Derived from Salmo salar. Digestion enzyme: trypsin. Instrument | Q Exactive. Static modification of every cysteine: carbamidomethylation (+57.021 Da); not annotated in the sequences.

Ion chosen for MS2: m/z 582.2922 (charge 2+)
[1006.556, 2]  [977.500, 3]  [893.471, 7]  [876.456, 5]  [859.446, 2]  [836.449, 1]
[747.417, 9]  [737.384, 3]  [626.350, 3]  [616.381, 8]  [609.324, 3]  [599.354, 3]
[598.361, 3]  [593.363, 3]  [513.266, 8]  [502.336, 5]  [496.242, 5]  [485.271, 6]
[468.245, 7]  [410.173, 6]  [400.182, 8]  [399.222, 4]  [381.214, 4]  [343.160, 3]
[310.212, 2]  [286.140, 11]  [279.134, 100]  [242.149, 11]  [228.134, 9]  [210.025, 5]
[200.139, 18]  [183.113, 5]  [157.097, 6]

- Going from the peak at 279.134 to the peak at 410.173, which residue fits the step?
  Peak-to-peak difference 131.039; matches methionine (M), residue mass 131.040.

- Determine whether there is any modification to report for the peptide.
  No modification to report.

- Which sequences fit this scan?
  NLDGLLQMPY
Confidence in the match: firm

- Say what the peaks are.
  200.139 is a2, 228.134 is b2, 242.149 is int LQ, 279.134 is y2, 286.140 is int LDG, 343.160 is b3, 399.222 is int LDGL, 400.182 is b4, 410.173 is y3, 485.271 is a5, 496.242 is b5-NH3, 513.266 is b5, 609.324 is b6-NH3, 626.350 is b6, 737.384 is b7-NH3

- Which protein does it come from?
  Alpha-2-macroglobulin (LOC106612537, A0ABM3FAY5), residues 986 to 995 (not unique: other genes encoding it, 6).

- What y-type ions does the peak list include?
  y2 and y3.

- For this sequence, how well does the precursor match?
  Referenced to the computed m/z of 582.2919, the error is +0.5 ppm.

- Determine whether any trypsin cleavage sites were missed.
  None present.